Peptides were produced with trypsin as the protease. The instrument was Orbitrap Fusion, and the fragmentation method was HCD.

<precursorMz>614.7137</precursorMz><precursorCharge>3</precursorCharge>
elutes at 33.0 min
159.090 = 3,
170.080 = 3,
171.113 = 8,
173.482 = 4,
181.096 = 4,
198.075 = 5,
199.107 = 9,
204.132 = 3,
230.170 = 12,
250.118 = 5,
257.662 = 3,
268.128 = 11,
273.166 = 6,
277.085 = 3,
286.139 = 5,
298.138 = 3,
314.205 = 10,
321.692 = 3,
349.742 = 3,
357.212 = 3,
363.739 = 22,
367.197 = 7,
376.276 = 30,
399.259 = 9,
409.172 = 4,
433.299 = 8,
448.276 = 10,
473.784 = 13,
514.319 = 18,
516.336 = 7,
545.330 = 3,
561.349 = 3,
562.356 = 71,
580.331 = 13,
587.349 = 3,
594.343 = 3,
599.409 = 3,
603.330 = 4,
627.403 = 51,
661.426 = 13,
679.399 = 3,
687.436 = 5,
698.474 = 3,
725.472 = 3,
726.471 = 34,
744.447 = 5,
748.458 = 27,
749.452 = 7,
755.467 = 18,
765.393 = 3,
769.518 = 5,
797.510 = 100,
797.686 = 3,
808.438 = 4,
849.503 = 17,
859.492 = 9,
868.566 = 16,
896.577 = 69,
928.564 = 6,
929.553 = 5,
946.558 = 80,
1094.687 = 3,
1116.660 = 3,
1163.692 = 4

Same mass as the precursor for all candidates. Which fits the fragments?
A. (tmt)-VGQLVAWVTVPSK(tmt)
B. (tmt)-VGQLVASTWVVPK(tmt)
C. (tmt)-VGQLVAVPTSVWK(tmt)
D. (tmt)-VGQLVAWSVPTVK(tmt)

Best fit: C
The matched b and y ions number 6 for A, 6 for B, 14 for C and 6 for D.

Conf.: 0.99
Marked peaks: [(376.276, "y1"), (562.356, "y2"), (661.426, "y3"), (748.458, "y4"), (849.503, "y5"), (946.558, "y6"), (473.784, "y6 2+"), (1116.660, "y8"), (514.319, "b3"), (627.403, "b4"), (726.471, "b5"), (797.510, "b6"), (896.577, "b7"), (1094.687, "b9"), (545.330, "y2-NH3"), (273.166, "y2-NH3 2+"), (1163.692, "b10-H2O"), (599.409, "a4"), (698.474, "a5"), (769.518, "a6"), (171.113, "int(VA)"), (181.096, "int(PT-H2O)"), (199.107, "int(PT)"), (268.128, "int(PTS-H2O)"), (286.139, "int(PTS)"), (159.090, "imm(W)"), (230.170, "tag ion")]